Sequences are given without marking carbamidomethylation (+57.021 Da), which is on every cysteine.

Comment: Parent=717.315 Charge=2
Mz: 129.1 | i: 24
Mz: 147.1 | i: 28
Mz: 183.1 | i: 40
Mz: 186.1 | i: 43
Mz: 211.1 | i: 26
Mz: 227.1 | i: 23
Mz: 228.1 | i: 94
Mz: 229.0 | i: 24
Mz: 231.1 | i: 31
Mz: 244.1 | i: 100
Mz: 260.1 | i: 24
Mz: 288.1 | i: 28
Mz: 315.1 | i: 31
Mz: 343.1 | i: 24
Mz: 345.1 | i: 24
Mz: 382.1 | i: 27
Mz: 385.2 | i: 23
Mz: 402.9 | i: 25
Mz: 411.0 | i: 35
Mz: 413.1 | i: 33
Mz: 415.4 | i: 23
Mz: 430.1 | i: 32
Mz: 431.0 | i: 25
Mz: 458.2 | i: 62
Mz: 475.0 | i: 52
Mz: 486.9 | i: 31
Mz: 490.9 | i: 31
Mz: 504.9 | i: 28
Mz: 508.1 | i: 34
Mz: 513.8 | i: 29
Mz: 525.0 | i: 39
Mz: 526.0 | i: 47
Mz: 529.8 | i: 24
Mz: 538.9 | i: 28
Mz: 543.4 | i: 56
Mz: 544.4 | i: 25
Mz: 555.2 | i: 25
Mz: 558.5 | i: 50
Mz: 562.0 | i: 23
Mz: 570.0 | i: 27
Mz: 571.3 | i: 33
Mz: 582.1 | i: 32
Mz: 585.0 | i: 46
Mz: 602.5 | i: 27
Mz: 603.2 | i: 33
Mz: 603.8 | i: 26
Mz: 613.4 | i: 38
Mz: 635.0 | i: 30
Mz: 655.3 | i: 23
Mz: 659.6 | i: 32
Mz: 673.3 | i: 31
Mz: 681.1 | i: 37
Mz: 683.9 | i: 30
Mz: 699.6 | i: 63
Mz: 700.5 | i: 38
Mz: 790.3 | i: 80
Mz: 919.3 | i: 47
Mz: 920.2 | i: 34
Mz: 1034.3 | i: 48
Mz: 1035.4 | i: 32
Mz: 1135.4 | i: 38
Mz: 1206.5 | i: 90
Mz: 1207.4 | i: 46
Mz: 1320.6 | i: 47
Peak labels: 129.1 y1-H2O | 147.1 y1 | 211.1 b2-NH3 | 227.1 y2-NH3 | 228.1 b2 | 244.1 y2 | 315.1 y3 | 382.1 b4-H2O | 475.0 y4 | 603.8 y11^2 | 790.3 y7 | 919.3 y8 | 920.2 y8 M+1 | 1034.3 y9 | 1035.4 y9 M+1 | 1135.4 y10 | 1206.5 y11 | 1207.4 y11 M+1 | 1320.6 y12
Proposed peptide: INATDEAEDCAPK
Probability correct: 0.99
Next best: none in contention
Modifications: only the fixed ones; Monoisotopic mass: 1432.6140 Da; Explained intensity: 38%; Cleavages seen: 10 of 12; Species: Solanum lycopersicum; Residues whose order the peaks leave open: A7-D9

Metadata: This sample is of Solanum lycopersicum origin. Recorded for this sample: strain: Micro-Tom; material: fruit plastoglobules. Digestion: trypsin. The peptides were measured on Orbitrap Exploris 480. MS2 resolution: low (0.5 m/z tolerance).